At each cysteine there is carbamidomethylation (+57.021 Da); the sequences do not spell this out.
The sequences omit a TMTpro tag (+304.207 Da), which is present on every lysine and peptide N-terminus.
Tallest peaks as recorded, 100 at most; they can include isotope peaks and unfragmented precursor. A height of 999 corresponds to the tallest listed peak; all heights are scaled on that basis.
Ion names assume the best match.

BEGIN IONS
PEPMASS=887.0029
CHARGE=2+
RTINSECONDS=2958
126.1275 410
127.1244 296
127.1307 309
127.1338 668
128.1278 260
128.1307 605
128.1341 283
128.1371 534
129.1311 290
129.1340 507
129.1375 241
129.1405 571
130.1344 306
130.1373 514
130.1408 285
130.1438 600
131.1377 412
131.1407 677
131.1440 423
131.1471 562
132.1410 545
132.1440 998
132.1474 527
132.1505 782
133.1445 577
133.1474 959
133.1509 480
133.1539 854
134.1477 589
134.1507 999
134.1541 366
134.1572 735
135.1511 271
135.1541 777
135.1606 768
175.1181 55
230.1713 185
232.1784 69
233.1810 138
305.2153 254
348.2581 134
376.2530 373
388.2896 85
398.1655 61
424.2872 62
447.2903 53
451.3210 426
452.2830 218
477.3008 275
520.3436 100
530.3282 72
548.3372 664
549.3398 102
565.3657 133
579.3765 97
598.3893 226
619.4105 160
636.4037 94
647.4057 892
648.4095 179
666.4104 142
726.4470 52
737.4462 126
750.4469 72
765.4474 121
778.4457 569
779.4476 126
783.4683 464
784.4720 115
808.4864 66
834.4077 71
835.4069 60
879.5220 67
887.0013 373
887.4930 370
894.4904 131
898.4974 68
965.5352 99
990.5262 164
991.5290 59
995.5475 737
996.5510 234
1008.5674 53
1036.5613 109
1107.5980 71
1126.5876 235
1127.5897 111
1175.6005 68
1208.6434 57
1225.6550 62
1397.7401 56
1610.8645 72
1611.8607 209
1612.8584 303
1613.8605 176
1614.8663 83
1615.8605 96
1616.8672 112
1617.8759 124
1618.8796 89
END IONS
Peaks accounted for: {"451.3210": "y1 +K", "579.3765": "y3 +GA", "666.4104": "y4 +S", "737.4462": "y5 +A", "808.4864": "y6 +A", "879.5220": "y7 +A", "1008.5674": "y8 +E", "1208.6434": "y10 +AE", "452.2830": "b1 +F", "565.3657": "b2 +I", "636.4037": "b3 +A", "765.4474": "b4 +E", "894.4904": "b5 +E", "965.5352": "b6 +A", "1036.5613": "b7 +A", "1107.5980": "b8 +A", "424.2872": "a1", "887.0013": "prec++", "305.2153": "intact tag", "126.1275": "reporter", "127.1244": "reporter", "127.1307": "reporter", "127.1338": "reporter", "128.1278": "reporter", "128.1307": "reporter", "128.1341": "reporter", "128.1371": "reporter", "129.1311": "reporter", "129.1340": "reporter", "129.1375": "reporter", "129.1405": "reporter", "130.1344": "reporter", "130.1373": "reporter", "130.1408": "reporter", "130.1438": "reporter", "131.1377": "reporter", "131.1407": "reporter", "131.1440": "reporter", "131.1471": "reporter", "132.1410": "reporter", "132.1440": "reporter", "132.1474": "reporter", "132.1505": "reporter", "133.1445": "reporter", "133.1474": "reporter", "133.1509": "reporter", "133.1539": "reporter", "134.1477": "reporter", "134.1507": "reporter", "134.1541": "reporter", "134.1572": "reporter", "135.1511": "reporter", "135.1541": "reporter", "135.1606": "reporter"}
Proposed sequence: FIAEEAAASGAK (prob. 0.99)
Elemental formula: C67[13C]14H131N15[15N]4O24 | Share of listed intensity explained: 71% | Bond coverage: 10 of 11 | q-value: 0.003 | From protein: Inositol monophosphatase 2 (IMPA2, O14732) | Residues: 78-89 | Taxon: Homo sapiens
Likely co-fragmented peptide: ATAVMPDGQFK/2 at m/z 887.00, with b2 477.3008, b3 548.3372, y2 598.3893, b4 647.4057, y3 726.4470, b5 778.4457, y4 783.4683, y5 898.4974, b7 990.5262, y6 995.5475, y7 1126.5876, b9 1175.6005, y8 1225.6550, y10 1397.7401

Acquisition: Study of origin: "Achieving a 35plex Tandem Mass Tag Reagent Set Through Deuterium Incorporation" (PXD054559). The sample under study is from Homo sapiens. The sample: material: cells. Protease: trypsin. The data were collected using HCD fragmentation.